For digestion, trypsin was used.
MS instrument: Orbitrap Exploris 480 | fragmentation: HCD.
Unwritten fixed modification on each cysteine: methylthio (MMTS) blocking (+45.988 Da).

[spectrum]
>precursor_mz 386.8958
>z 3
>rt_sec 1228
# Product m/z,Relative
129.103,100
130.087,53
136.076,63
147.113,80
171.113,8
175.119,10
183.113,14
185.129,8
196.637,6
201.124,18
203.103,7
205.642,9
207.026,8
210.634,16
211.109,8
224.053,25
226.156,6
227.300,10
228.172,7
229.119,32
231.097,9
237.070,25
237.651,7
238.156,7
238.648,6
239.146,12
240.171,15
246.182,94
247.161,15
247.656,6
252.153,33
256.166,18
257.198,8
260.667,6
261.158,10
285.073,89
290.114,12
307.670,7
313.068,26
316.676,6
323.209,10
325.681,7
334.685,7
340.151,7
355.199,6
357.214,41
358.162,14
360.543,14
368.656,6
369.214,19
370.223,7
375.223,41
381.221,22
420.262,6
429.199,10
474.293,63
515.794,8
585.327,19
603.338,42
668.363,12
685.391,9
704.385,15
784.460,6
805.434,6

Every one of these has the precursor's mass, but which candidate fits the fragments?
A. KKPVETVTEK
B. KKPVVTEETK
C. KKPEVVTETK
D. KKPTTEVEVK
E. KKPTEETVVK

D, sequence KKPTTEVEVK.

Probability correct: 99%
Peak assignments: 129.103 = b2++, 130.087 = y1-NH3, 147.113 = y1, 201.124 = EV-CO internal, 203.103 = TT internal, 211.109 = EV-H2O internal, 226.156 = KP internal, 228.172 = y2-H2O, 229.119 = EV internal, 231.097 = TE internal, 237.651 = y4++, 240.171 = b2-NH3, 246.182 = y2, 257.198 = b2, 334.685 = b6-NH3++, 340.151 = EVE-H2O internal, 357.214 = y3-H2O, 358.162 = EVE internal, 375.223 = y3, 381.221 = precursor-NH3+++, 429.199 = PTTE internal, 474.293 = y4, 515.794 = y9++, 585.327 = y5-H2O, 603.338 = y5, 668.363 = b6-NH3, 685.391 = b6, 704.385 = y6, 784.460 = b7, 805.434 = y7